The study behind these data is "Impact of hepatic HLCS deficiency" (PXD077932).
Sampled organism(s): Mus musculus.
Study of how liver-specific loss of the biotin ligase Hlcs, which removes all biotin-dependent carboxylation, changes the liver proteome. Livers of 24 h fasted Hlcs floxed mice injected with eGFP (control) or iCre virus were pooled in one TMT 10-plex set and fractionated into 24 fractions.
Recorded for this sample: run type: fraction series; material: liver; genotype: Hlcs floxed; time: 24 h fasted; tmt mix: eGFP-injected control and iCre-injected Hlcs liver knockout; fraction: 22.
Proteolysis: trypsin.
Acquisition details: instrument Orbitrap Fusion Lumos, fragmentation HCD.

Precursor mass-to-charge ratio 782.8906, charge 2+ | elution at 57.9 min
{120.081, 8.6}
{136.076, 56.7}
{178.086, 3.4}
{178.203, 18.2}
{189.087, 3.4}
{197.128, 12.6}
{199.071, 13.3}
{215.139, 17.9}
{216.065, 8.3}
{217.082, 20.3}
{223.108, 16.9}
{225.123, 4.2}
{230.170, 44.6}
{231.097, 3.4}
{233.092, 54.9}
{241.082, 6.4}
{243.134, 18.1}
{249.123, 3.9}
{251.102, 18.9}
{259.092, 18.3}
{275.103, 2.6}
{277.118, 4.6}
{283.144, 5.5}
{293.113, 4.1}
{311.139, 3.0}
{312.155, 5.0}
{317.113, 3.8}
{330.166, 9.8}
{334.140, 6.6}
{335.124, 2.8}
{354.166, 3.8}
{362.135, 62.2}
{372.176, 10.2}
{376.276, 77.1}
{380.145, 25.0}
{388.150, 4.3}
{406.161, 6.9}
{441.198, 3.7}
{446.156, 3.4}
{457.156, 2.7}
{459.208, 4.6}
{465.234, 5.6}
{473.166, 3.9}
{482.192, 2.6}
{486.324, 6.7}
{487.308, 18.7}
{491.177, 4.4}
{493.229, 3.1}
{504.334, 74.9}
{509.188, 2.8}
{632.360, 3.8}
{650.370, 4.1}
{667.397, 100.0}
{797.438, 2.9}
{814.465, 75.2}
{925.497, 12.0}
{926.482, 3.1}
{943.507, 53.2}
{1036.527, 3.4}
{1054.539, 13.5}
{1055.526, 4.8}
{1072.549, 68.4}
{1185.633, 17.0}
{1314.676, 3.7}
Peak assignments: 376.276 (y1) | 504.334 (y2) | 667.397 (y3) | 814.465 (y4) | 943.507 (y5) | 1072.549 (y6) | 1185.633 (y7) | 1314.676 (y8) | 251.102 (b2) | 380.145 (b3) | 493.229 (b4) | 486.324 (y2-H2O) | 487.308 (y2-NH3) | 650.370 (y3-NH3) | 797.438 (y4-NH3) | 925.497 (y5-H2O) | 926.482 (y5-NH3) | 1054.539 (y6-H2O) | 1055.526 (y6-NH3) | 233.092 (b2-H2O) | 362.135 (b3-H2O) | 223.108 (a2) | 465.234 (a4) | 189.087 (internal SE-CO) | 199.071 (internal SE-H2O) | 215.139 (internal EI-CO) | 217.082 (internal SE) | 225.123 (internal EI-H2O) | 231.097 (internal EE-CO) | 241.082 (internal EE-H2O) | 243.134 (internal EI) | 249.123 (internal EF-CO) | 259.092 (internal EE) | 277.118 (internal EF) | 283.144 (internal FY-CO) | 311.139 (internal FY) | 312.155 (internal SEI-H2O) | 330.166 (internal SEI) | 354.166 (internal EIE-H2O) | 372.176 (internal EIE) | 388.150 (internal EEF-H2O) | 406.161 (internal EEF) | 459.208 (internal SEIE) | 120.081 (Imm-F) | 136.076 (Imm-Y) | 230.170 (tag ion)
Best match: YSEIEEFYQK(tmt)
Conf.: 99%
Precursor mass error: +0.4 ppm
Share of listed intensity explained: 91%
Backbone bonds with an ion: 8 of 9
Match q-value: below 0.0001
From protein: HCLS1-binding protein 3 (Hs1bp3, Q3TC93)
Location: 71-80
Observed mass: 1563.767 Da